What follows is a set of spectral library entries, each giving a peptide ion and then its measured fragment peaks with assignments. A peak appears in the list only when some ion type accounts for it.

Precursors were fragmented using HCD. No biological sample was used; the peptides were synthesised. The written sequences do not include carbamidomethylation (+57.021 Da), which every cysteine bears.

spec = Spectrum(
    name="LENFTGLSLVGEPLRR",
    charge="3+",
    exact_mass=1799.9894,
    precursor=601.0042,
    mz=[779.940, 649.384, 215.139, 598.860, 722.918, 844.461, 243.134, 771.428, 835.952, 835.456, 175.119, 513.808, 357.177, 541.358, 234.124, 710.396, 570.347, 770.936, 809.464, 120.081, 727.424, 1009.581, 524.334, 262.119, 713.914, 244.094, 826.486, 640.876, 470.293, 640.378, 226.083, 922.550, 1026.604, 413.750, 271.183, 476.252, 364.216, 1179.681, 258.143, 504.247, 363.168, 653.372, 1280.731, 670.396, 939.575],
    intensity=[1.000, 0.556, 0.368, 0.340, 0.307, 0.295, 0.224, 0.161, 0.139, 0.094, 0.089, 0.083, 0.081, 0.080, 0.076, 0.075, 0.057, 0.050, 0.048, 0.046, 0.042, 0.037, 0.036, 0.035, 0.028, 0.027, 0.027, 0.024, 0.023, 0.023, 0.022, 0.018, 0.018, 0.017, 0.016, 0.015, 0.014, 0.013, 0.012, 0.011, 0.011, 0.011, 0.011, 0.010, 0.010],
    assignment=["y14 2+", "y12 2+", "a2", "y11 2+", "y13 2+", "y15 2+", "b2", "y14-NH3 2+", "y15-NH3 2+", "y15-H2O 2+", "y1", "y9 2+", "b3", "y4", "internal NF-CO", "y6-NH3", "y10 2+", "y14-H2O 2+", "y7-NH3", "imm F", "y6", "y9-NH3", "y4-NH3", "internal NF", "y13-H2O 2+", "internal EN", "y7", "y12-NH3 2+", "y8 2+", "y12-H2O 2+", "internal EN-H2O", "y8-NH3", "y9", "y7 2+", "y4 2+", "a4", "y6 2+", "y11-NH3", "internal GLS", "b4", "internal NFT", "y5-NH3", "y12-NH3", "y5", "y8"]
)
Probability: 99%